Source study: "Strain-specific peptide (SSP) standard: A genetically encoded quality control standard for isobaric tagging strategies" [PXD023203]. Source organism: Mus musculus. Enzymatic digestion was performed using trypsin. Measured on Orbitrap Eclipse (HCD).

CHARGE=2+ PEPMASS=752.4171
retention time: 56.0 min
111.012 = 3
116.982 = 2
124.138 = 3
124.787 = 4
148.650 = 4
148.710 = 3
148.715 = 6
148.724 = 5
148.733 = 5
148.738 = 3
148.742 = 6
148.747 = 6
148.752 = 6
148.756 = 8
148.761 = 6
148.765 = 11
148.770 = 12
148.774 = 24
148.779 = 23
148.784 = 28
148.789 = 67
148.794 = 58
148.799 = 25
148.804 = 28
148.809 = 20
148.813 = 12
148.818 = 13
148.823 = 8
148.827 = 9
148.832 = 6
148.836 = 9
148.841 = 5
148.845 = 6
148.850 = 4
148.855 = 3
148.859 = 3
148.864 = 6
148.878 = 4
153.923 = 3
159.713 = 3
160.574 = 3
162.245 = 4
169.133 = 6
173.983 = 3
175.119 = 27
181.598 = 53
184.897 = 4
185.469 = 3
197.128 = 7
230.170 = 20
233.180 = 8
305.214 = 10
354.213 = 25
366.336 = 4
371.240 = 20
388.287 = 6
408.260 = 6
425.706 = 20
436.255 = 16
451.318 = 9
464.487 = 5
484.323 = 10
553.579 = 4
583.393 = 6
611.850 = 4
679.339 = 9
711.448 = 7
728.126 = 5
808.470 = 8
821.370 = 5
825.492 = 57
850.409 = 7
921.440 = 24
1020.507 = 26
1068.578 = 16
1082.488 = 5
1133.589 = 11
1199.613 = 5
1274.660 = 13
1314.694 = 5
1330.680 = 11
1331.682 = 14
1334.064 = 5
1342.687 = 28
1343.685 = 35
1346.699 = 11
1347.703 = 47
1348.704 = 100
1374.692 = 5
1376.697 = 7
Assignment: [+304.2071]-MQDNGAVIPVR, 99%
Modifications: a TMTpro tag on the N-terminus; Precursor error: -0.2 ppm; Measured neutral mass: 1502.820 Da; Specificity: one end was not made by the enzyme; Order not shown by the fragments: Q2-D3, P9-V10
Ion assignments: 175.119 y1; 371.240 y3; 484.323 y4; 583.393 y5; 711.448 y7; 825.492 y8; 1068.578 y10; 436.255 b1; 679.339 b3; 850.409 b5; 921.440 b6; 1020.507 b7; 1133.589 b8; 354.213 y3-NH3; 808.470 y8-NH3; 408.260 a1; 305.214 tag ion